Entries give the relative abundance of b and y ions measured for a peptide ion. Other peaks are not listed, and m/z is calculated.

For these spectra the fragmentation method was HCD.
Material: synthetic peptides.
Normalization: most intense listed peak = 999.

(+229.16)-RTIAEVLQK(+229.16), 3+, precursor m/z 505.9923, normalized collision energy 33
309.213 100 y3^2
376.276 500 y1
400.745 799 b5^2
450.279 599 b6^2
504.334 999 y2
506.821 599 b7^2
570.851 200 b8^2
617.418 500 y3
716.487 100 y4
800.483 200 b5
899.551 100 b6

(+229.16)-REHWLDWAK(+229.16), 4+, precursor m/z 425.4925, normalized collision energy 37
224.160 10 y2^2
258.161 40 b2^2
280.156 20 b4^3
326.690 200 b3^2
356.193 20 b6^3
376.276 959 y1
386.271 40 b1
419.730 250 b4^2
447.313 470 y2
476.272 170 b5^2
515.314 40 b2
533.785 999 b6^2
626.825 20 b7^2
633.392 30 y3
652.373 90 b3
838.452 20 b4
1066.563 30 b6

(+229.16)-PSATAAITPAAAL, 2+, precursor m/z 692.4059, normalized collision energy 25
132.102 20 y1
203.139 40 y2
274.176 30 y3
442.266 430 y5
543.314 100 y6
657.377 40 b5
728.414 170 b6
841.498 430 b7
899.520 20 y10
942.546 999 b8
1110.636 50 b10
1181.673 30 b11

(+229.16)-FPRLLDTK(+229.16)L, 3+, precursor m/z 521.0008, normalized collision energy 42
132.102 50 y1
315.700 460 b3^2
372.242 70 b4^2
377.239 829 b1
428.784 70 b5^2
474.291 30 b2
486.297 999 b6^2
489.360 300 y2
536.821 50 b7^2
590.407 729 y3
592.882 220 y8^2
630.393 20 b3
705.434 400 y4
743.477 20 b4
818.518 170 y5
856.561 10 b5
931.603 70 y6
971.588 70 b6
1072.635 30 b7

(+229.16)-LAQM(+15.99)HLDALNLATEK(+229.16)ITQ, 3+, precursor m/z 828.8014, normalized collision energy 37
147.076 30 y1
248.124 40 y2
343.254 60 b1
359.737 10 y4^2
413.726 360 b5^2
414.291 70 b2
470.268 120 b6^2
527.781 999 b7^2
542.350 190 b3
563.300 669 b8^2
619.842 150 b9^2
676.863 340 b10^2
689.385 220 b4
718.466 130 y4
733.405 90 b11^2
768.924 30 b12^2
826.444 70 b5
847.509 90 y5
939.528 10 b6
948.556 220 y6
1019.593 230 y7
1054.555 20 b7
1062.598 10 b15^2
1132.677 70 y8
1246.720 80 y9
1359.804 20 y10
1545.869 20 y12

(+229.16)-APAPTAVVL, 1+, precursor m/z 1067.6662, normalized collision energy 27
301.207 460 b1
398.260 60 b2
401.276 10 y4
469.297 719 b3
566.350 30 b4
599.376 250 y6
667.398 220 b5
738.435 480 b6
767.466 759 y8
837.503 999 b7
936.572 859 b8

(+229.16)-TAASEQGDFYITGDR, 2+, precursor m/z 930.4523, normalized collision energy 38
175.119 999 y1
290.146 50 y2
331.218 619 b1
347.167 160 y3
402.255 599 b2
448.215 230 y4
473.292 559 b3
560.324 320 b4
561.299 130 y5
689.367 350 b5
724.362 130 y6
817.425 160 b6
871.431 989 y7
874.447 60 b7
986.458 50 y8
989.474 719 b8
1043.479 130 y9
1136.542 260 b9
1171.538 160 y10
1299.605 150 b10
1300.580 120 y11
1387.612 130 y12
1412.690 30 b11
1458.650 120 y13
1513.737 10 b12
1529.687 130 y14

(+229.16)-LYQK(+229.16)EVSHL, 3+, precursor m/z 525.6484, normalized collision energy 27
269.161 333 y2
560.842 333 b5^2
610.376 666 b6^2
653.892 999 b7^2

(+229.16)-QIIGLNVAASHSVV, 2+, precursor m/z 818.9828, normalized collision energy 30
358.229 230 b1
441.246 260 y4
471.313 230 b2
528.278 140 y5
584.397 220 b3
599.315 60 y6
641.418 90 b4
667.393 240 b11^2
670.352 60 y7
710.909 999 b12^2
754.502 150 b5
760.443 300 b13^2
868.545 290 b6
967.614 220 b7
1038.651 240 b8
1053.569 20 y11
1109.688 310 b9
1166.653 30 y12
1196.720 360 b10
1279.737 20 y13

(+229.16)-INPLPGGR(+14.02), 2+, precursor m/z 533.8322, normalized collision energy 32
189.135 380 y1
303.178 30 y3
343.254 849 b1
400.230 350 y4
457.297 999 b2
513.314 70 y5
554.350 130 b3
610.367 729 y6
667.434 789 b4
724.410 909 y7
821.508 60 b6
878.530 170 b7

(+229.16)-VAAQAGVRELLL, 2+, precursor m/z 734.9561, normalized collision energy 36
132.102 20 y1
245.186 140 y2
329.239 999 b1
400.276 559 b2
471.313 340 b3
491.803 340 b8^2
535.322 70 y10^2
556.325 390 b9^2
599.371 519 b4
612.867 440 b10^2
643.414 80 y5
669.409 470 b11^2
670.409 320 b5
727.430 480 b6
742.482 30 y6
799.504 150 y7
826.498 230 b7
870.541 170 y8
982.600 30 b8
998.599 130 y9
1069.636 280 y10
1140.674 689 y11
1224.726 10 b10

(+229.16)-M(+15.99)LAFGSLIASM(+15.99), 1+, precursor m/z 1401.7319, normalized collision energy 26
324.122 10 y3
377.206 60 b1
437.206 10 y4
490.290 90 b2
561.327 190 b3
694.344 10 y7
708.395 270 b4
765.417 120 b5
841.412 50 y8
852.449 210 b6
912.450 20 y9
965.533 509 b7
1025.534 20 y10
1078.617 999 b8
1149.654 669 b9
1236.686 370 b10